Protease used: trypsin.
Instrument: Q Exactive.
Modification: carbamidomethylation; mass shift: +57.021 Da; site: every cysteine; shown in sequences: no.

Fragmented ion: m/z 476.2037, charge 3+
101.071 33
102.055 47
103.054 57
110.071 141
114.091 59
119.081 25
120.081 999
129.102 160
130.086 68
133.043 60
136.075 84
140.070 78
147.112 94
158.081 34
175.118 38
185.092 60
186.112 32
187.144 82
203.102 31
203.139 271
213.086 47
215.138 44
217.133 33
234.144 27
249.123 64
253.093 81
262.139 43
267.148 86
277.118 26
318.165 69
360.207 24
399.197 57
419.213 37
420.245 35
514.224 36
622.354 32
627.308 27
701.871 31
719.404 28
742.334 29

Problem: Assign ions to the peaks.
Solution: 102.06: E immonium, 110.07: H immonium, 120.08: F immonium, 129.10: y1-H2O, 130.09: y1-NH3, 133.04: C(cam) immonium, 147.11: y1, 249.12: int(FE-CO), 253.09: int(DH), 262.14: y2, 267.15: a2, 277.12: int(FE), 399.20: y3, 514.22: y4, 627.31: y5, 742.33: y6

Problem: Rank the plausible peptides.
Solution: FFETCDLDHDK (near certain, 99%)

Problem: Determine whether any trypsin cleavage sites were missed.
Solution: No site was missed.

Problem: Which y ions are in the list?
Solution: y1, y2, y3, y4, y5 and y6.

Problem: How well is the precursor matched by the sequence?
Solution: m/z (calc) = 476.2030; error = +1.5 ppm.